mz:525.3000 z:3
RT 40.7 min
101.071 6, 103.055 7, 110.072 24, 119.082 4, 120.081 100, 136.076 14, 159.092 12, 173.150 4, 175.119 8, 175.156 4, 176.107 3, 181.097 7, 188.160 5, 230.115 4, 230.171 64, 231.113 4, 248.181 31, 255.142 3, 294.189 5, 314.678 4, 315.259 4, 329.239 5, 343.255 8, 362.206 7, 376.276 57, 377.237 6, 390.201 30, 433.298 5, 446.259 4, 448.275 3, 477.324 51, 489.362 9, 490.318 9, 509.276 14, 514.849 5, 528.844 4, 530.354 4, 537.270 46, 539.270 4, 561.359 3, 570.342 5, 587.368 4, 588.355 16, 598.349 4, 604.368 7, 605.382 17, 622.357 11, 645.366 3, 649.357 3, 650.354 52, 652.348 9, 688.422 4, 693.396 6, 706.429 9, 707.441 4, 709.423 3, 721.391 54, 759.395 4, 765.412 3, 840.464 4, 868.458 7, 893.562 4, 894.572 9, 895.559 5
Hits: {"[TMT6plex]-C[Carbamidomethyl]FLAFTQTK[TMT6plex]": "very strong"}
Bond coverage: 8 of 8; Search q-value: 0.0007; Protein match: Tetranectin (CLEC3B, P05452); Observed mass: 1572.878 Da; Residues the ladder does not order: none
Annotation: immonium F at 120.081; intact tag at 230.171; y1 at 376.276; b4 at 721.391; b3 at 650.354; y2 at 477.324; b2 at 537.270; b1 at 390.201; y3 at 605.382; y3-NH3 at 588.355; a2 at 509.276; a3 at 622.357; y4 at 706.429; b5 at 868.458; a1 at 362.206; immonium Q at 101.071; a4 at 693.396; y3-H2O 2+ at 294.189; y3-H2O at 587.368; y4-H2O at 688.422; internal TQ at 230.115; a5 at 840.464

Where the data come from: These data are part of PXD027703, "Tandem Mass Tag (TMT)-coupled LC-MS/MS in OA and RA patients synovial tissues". Organism: Homo sapiens. Sample details: run type: fraction series; material: synovial tissue; mixed groups: rheumatoid arthritis pools and osteoarthritis pools; extract: high pH reversed-phase peptide fraction. The peptides result from digestion with trypsin. Tandem mass spectra were obtained on Q Exactive by means of HCD fragmentation.